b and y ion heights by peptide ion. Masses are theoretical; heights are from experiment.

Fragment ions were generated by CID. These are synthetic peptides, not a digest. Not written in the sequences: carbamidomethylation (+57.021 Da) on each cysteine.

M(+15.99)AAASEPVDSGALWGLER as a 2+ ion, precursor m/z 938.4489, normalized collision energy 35
- 1299.669|100% y12
- 1103.467|18% b12
- 1103.548|18% y10
- 1515.744|16% y14
- 474.267|16% y4
- 660.346|15% y5
- 773.350|15% b8
- 773.430|15% y6
- 577.229|13% b6
- 988.521|12% y9
- 1586.781|12% y15
- 1428.712|10% y13
- 1402.631|9% b14
- 901.489|7% y8
- 1216.551|7% b13
- 888.377|5% b9
- 829.413|5% y16 2+
- 361.154|4% b4
- 844.468|4% y7
- 448.186|4% b5
- 417.246|4% y3
- 793.894|3% y15 2+
- 650.338|3% y12 2+
- 864.931|2% y17 2+
- 1701.779|2% b17
- 290.117|2% b3
- 975.409|2% b10
- 1202.616|2% y11
- 1572.736|2% b16
- 1032.430|1% b11
- 304.162|1% y2
- 1459.652|1% b15
- 674.281|1% b7
- 1657.818|1% y16
- 552.278|1% y10 2+
- 758.376|1% y14 2+
- 1728.855|1% y17

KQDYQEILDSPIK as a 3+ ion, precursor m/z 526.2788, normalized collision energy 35
- 672.393|100% y6
- 453.222|94% b7 2+
- 559.309|67% y5
- 509.764|50% b8 2+
- 792.352|48% b6
- 715.862|25% b12 2+
- 444.282|22% y4
- 396.680|19% b6 2+
- 393.242|18% y7 2+
- 905.436|17% b7
- 567.277|15% b9 2+
- 785.477|13% y7
- 332.158|10% b5 2+
- 336.700|10% y6 2+
- 663.310|8% b5
- 914.519|7% y8
- 610.793|6% b10 2+
- 457.763|4% y8 2+
- 535.251|4% b4
- 357.250|3% y3
- 372.188|2% b3
- 659.320|2% b11 2+
- 603.324|1% y10 2+
- 260.197|1% y2
- 660.838|1% y11 2+
- 257.161|1% b2
- 280.158|1% y5 2+
- 268.129|1% b4 2+
- 222.644|1% y4 2+
- 1018.520|1% b8
- 1220.579|1% b10
- 1133.547|1% b9
- 1042.578|1% y9
- 147.113|1% y1
- 521.793|1% y9 2+

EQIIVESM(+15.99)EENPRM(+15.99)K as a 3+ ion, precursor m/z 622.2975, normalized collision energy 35
- 691.308|100% y11 2+
- 641.774|52% y10 2+
- 747.850|49% y12 2+
- 804.392|21% y13 2+
- 577.252|13% y9 2+
- 533.736|3% y8 2+
- 258.108|1% b2
- 371.193|1% b3
- 460.219|1% y7 2+
- 786.372|1% b13 2+
- 484.277|1% b4
- 583.345|1% b5
- 547.302|1% y4
- 331.176|1% y5 2+
- 868.421|1% y14 2+
- 859.890|1% b14 2+
- 661.345|1% y5
- 712.388|1% b6
- 274.155|1% y4 2+
- 790.388|1% y6
- 450.249|1% y3
- 1066.466|1% y8
- 919.430|1% y7
- 799.420|1% b7
- 294.148|1% y2
- 946.455|1% b8
- 1204.540|1% b10
- 1075.498|1% b9
- 1153.498|1% y9
- 1318.583|1% b11

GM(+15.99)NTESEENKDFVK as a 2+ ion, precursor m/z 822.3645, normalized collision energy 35
- 1095.532|100% y9
- 720.336|68% y12 2+
- 1497.616|45% b13
- 1251.479|42% b11
- 1224.574|38% y10
- 393.250|35% y3
- 750.414|34% y6
- 879.457|29% y7
- 1008.357|28% b9
- 1008.500|28% y8
- 508.277|25% y4
- 1398.548|21% b12
- 663.315|16% y11 2+
- 636.229|15% b6
- 636.372|15% y5
- 1325.622|14% y11
- 1439.665|11% y12
- 793.854|9% y13 2+
- 749.312|9% b13 2+
- 699.778|8% b12 2+
- 765.272|8% b7
- 1136.452|8% b10
- 549.197|7% b5
- 420.155|6% b4
- 246.181|5% y2
- 548.269|4% y9 2+
- 894.315|3% b8
- 626.243|3% b11 2+
- 319.107|3% b3
- 612.791|2% y10 2+
- 440.232|1% y7 2+

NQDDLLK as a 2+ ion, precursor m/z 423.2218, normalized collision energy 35
- 603.335|100% y5
- 243.109|29% b2
- 147.113|20% y1
- 366.200|17% y6 2+
- 699.331|8% b6
- 260.197|8% y2
- 373.281|7% y3
- 488.308|7% y4
- 731.393|6% y6
- 473.163|5% b4
- 586.247|3% b5
- 358.136|3% b3
- 302.171|1% y5 2+

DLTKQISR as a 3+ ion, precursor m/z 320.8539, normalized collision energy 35
- 366.722|100% y6 2+
- 229.118|19% b2
- 262.151|12% y2
- 375.235|10% y3
- 175.119|4% y1
- 293.663|3% b5 2+
- 503.294|2% y4
- 252.150|2% y4 2+
- 350.205|2% b6 2+
- 423.264|2% y7 2+
- 330.166|1% b3
- 188.121|1% y3 2+
- 458.261|1% b4
- 393.721|1% b7 2+
- 586.320|1% b5
- 316.198|1% y5 2+
- 131.579|1% y2 2+
- 631.389|1% y5

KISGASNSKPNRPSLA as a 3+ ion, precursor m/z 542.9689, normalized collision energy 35
- 749.902|100% y15 2+
- 754.421|96% y7
- 745.384|15% b8
- 377.714|13% y7 2+
- 649.844|11% y13 2+
- 658.352|6% b7
- 621.333|5% y12 2+
- 457.277|5% b5
- 242.186|5% b2
- 873.479|5% b9
- 769.426|4% b15 2+
- 387.224|4% y4
- 620.841|3% b12 2+
- 441.761|3% y8 2+
- 585.815|3% y11 2+
- 657.368|3% y6
- 485.277|3% y9 2+
- 485.769|3% b10 2+
- 882.516|2% y8
- 329.188|2% y6 2+
- 329.218|2% b3
- 329.680|2% b7 2+
- 969.548|2% y9
- 437.243|1% b9 2+
- 712.884|1% b14 2+
- 970.532|1% b10
- 386.240|1% b4
- 373.196|1% b8 2+
- 544.309|1% b6
- 669.368|1% b13 2+
- 1083.591|1% y10
- 203.139|1% y2
- 1170.623|1% y11
- 1084.575|1% b11
- 543.325|1% y5
- 290.171|1% y3
- 272.166|1% y5 2+
- 542.299|1% y10 2+
- 542.791|1% b11 2+
- 1298.681|1% y13
- 229.142|1% b5 2+
- 1241.660|1% y12
- 165.113|1% b3 2+
- 1385.713|1% y14

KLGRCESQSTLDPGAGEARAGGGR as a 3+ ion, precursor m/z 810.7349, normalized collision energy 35
- 528.271|100% y12 2+
- 1375.663|29% b12
- 688.335|2% b12 2+
- 322.683|2% y7 2+
- 417.220|2% y5
- 744.382|2% b6
- 644.359|2% y7
- 585.784|1% y13 2+
- 574.280|1% b10 2+
- 479.744|1% y11 2+
- 480.240|1% b8 2+
- 1055.534|1% y12
- 765.372|1% b14 2+
- 1147.552|1% b10
- 843.911|1% y18 2+
- 988.448|1% y20 2+
- 1260.636|1% b11
- 773.401|1% y8
- 615.340|1% b5
- 346.183|1% y4
- 736.366|1% y16 2+
- 1007.492|1% b19 2+
- 451.234|1% y10 2+
- 901.460|1% y10
- 959.473|1% b8
- 415.715|1% y9 2+
- 416.211|1% b7 2+
- 455.309|1% b4
- 1128.543|1% b23 2+
- 1071.521|1% b21 2+
- 573.322|1% y6
- 1046.505|1% b9
- 642.326|1% y14 2+
- 893.923|1% b17 2+
- 1786.839|1% b17
- 287.164|1% y6 2+
- 908.433|1% y19 2+
- 958.481|1% y11
- 929.442|1% b18 2+
- 831.414|1% b7
- 1151.551|1% y23 2+
- 299.208|1% b3
- 308.173|1% b5 2+
- 289.162|1% y3
- 232.140|1% y2
- 830.423|1% y9
- 829.402|1% b16 2+
- 1095.009|1% y22 2+
- 242.186|1% b2

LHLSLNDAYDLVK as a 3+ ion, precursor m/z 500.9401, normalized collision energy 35
- 637.356|100% y5
- 432.732|84% b8 2+
- 397.214|41% b7 2+
- 474.292|20% y4
- 708.393|19% y6
- 678.393|16% b6
- 793.420|15% b7
- 823.420|14% y7
- 412.213|14% y7 2+
- 469.235|14% y8 2+
- 339.700|11% b6 2+
- 354.700|9% y6 2+
- 564.350|9% b5
- 677.854|5% b12 2+
- 319.181|4% y5 2+
- 514.264|3% b9 2+
- 451.266|3% b4
- 864.457|3% b8
- 364.234|3% b3
- 628.320|3% b11 2+
- 359.265|2% y3
- 251.150|2% b2
- 246.181|2% y2
- 571.777|2% b10 2+
- 147.113|2% y1
- 282.679|1% b5 2+
- 569.293|1% y10 2+
- 625.835|1% y11 2+
- 525.777|1% y9 2+
- 937.463|1% y8
- 226.137|1% b4 2+
- 237.650|1% y4 2+
- 1142.548|1% b10
- 1255.632|1% b11
- 694.364|1% y12 2+
- 1027.521|1% b9
- 1137.579|1% y10

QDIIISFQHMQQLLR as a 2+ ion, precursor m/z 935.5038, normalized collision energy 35
- 1287.663|100% y10
- 813.961|84% y13 2+
- 1053.562|40% y8
- 925.504|39% y7
- 788.445|38% y6
- 1400.747|35% y11
- 1200.631|31% y9
- 757.419|28% y12 2+
- 657.404|25% y5
- 871.475|21% y14 2+
- 644.335|20% y10 2+
- 700.877|18% y11 2+
- 357.177|17% b3
- 470.261|16% b4
- 529.346|13% y4
- 791.906|12% b13 2+
- 1213.603|11% b10
- 401.287|11% y3
- 1082.563|10% b9
- 1695.889|10% b14
- 583.345|10% b5
- 1513.831|9% y12
- 1341.662|7% b11
- 817.445|6% b7
- 670.377|5% b6
- 1582.805|5% b13
- 600.819|5% y9 2+
- 1469.721|4% b12
- 288.203|4% y2
- 463.255|3% y7 2+
- 735.364|3% b12 2+
- 541.785|3% b9 2+
- 945.504|3% b8
- 848.448|2% b14 2+
- 671.335|2% b11 2+
- 527.285|2% y8 2+
- 1626.915|2% y13
- 607.305|1% b10 2+
- 1741.942|1% y14

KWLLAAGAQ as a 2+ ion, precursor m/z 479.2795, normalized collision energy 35
- 811.482|100% b8
- 612.387|83% b5
- 683.424|82% b6
- 346.172|70% y4
- 541.350|59% b4
- 417.209|58% y5
- 530.293|34% y6
- 275.135|34% y3
- 428.266|31% b3
- 147.076|31% y1
- 740.445|17% b7
- 218.114|12% y2
- 406.245|10% b8 2+
- 643.377|9% y7
- 315.182|6% b2
- 370.726|3% b7 2+
- 271.178|2% b4 2+
- 829.457|2% y8
- 342.216|1% b6 2+

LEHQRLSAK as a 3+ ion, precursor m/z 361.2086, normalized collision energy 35
- 420.246|100% y7 2+
- 351.716|76% y6 2+
- 484.767|38% y8 2+
- 243.134|19% b2
- 468.257|17% b8 2+
- 432.738|12% b7 2+
- 332.680|10% b5 2+
- 380.193|9% b3
- 287.687|8% y5 2+
- 418.266|7% y4
- 147.113|7% y1
- 574.367|6% y5
- 305.182|5% y3
- 508.251|2% b4
- 218.150|2% y2
- 702.426|1% y6
- 664.353|1% b5
- 153.095|1% y3 2+
- 209.637|1% y4 2+
- 864.469|1% b7

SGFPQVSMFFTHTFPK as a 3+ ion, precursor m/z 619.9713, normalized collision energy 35
- 783.892|100% y13 2+
- 292.129|6% b3
- 857.427|4% y14 2+
- 517.241|3% b5
- 671.337|2% y11 2+
- 578.286|1% y9 2+
- 885.937|1% y15 2+
- 512.766|1% y8 2+
- 730.388|1% y6
- 877.457|1% y7
- 703.341|1% b7
- 1024.525|1% y8
- 389.182|1% b4
- 439.232|1% y7 2+
- 365.698|1% y6 2+
- 244.166|1% y2
- 391.234|1% y3
- 834.381|1% b8
- 629.341|1% y5
- 492.282|1% y4
- 1341.666|1% y11
- 734.340|1% b13 2+
- 856.401|1% b15 2+
- 981.450|1% b9
- 1155.566|1% y9
- 1242.598|1% y10
- 683.816|1% b12 2+
- 315.174|1% y5 2+
- 1128.518|1% b10
- 1366.625|1% b12

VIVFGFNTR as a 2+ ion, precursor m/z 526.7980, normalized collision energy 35
- 840.436|100% y7
- 741.368|75% y6
- 594.299|58% y5
- 213.160|39% b2
- 420.722|38% y7 2+
- 312.228|25% b3
- 459.297|17% b4
- 537.278|15% y4
- 516.318|9% b5
- 390.210|7% y3
- 663.386|6% b6
- 477.264|4% y8 2+
- 276.167|2% y2
- 777.429|2% b7
- 878.477|2% b8
- 175.119|2% y1
- 371.188|2% y6 2+
- 953.520|1% y8
- 297.653|1% y5 2+
- 269.143|1% y4 2+